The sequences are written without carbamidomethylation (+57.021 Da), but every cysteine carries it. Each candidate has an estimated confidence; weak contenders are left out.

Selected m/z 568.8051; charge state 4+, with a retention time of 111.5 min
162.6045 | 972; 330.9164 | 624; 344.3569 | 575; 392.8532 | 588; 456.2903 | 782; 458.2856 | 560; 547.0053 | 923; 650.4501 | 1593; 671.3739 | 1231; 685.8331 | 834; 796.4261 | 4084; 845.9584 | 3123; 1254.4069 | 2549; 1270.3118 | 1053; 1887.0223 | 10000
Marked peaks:
- 671.3739: y6
- 796.4261: y13^2+
- 845.9584: y14^2+
- 1887.0223: y16
Match: GDVNPVVHFFRSFVSSPRPK [weak]

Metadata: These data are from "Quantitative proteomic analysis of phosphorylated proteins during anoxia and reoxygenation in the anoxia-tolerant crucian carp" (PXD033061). The sample was prepared from Carassius carassius. Experimental condition: material: brain; extract: phosphopeptides (TiO2 enrichment). Proteolytic enzyme: trypsin. Instrument for these spectra: Q Exactive.